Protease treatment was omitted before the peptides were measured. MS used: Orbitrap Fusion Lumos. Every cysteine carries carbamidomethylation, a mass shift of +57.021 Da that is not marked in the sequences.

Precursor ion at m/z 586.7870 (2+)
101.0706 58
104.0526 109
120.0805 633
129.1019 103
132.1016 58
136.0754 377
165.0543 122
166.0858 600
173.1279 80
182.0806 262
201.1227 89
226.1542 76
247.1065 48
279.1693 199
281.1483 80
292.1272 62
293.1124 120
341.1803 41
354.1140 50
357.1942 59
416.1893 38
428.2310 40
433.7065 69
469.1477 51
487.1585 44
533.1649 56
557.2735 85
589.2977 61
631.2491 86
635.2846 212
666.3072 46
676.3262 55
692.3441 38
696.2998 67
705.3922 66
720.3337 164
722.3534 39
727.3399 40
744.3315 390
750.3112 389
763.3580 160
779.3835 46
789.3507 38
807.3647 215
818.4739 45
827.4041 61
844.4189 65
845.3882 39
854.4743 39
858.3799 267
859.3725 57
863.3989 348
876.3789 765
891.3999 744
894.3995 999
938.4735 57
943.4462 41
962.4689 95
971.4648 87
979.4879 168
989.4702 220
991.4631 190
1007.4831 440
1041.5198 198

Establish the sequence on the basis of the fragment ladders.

Precursor m/z 586.7870 at 2+ works out to 1171.559 Da neutral mass.

y ladder, starting at 19.018 for water plus a proton, read from the C-terminus:
y1 166.0858: +147.0680 = F
y2 279.1693: +113.0835 = L/I
y ion 1041.5198: +762.3505 = an unread stretch
Step from the final y ion to the whole peptide (MH+): 131.05 = M

b series, read from the N-terminus, starting from a proton (1.007):
b ion 357.1942: +356.1869 = an unread stretch
b ion 428.2310: +71.0368 = A
b ion 557.2735: +129.0425 = E
b ion 720.3337: +163.0602 = Y
b ion 807.3647: +87.0310 = S
b ion 894.3995: +87.0348 = S
b ion 1007.4831: +113.0836 = L/I
Mass difference, last b ion to MH+ minus H2O: 147.07 = F

Between the cleavages of b 357.1942 and y 1041.5198, by the precursor mass: 225.14 = a gap that may be K + P (this step gives no order)

These singly charged ions give only part of the sequence: M[gap 225.14]AEYSSLF. L stands for leucine or isoleucine, which have the same mass.

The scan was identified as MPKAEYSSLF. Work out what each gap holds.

225.14 = PK (calculated 225.148)
Peptide mass: 1171.558 Da (calculated).

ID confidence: 99%
Peak identities: 104.0526: imm M | 120.0805: imm F | 136.0754: imm Y | 166.0858: y(1) | 173.1279: int. SL-CO | 201.1227: int. SL | 226.1542: int. PK | 279.1693: y(2) | 293.1124: int. EY | 357.1942: b(3) | 428.2310: b(4) | 557.2735: b(5) | 589.2977: int. PKAEY | 676.3262: int. PKAEYS | 692.3441: a(6) | 720.3337: b(6) | 789.3507: b(7)-H2O | 807.3647: b(7) | 894.3995: b(8) | 979.4879: a(9) | 989.4702: b(9)-H2O | 1007.4831: b(9) | 1041.5198: y(9)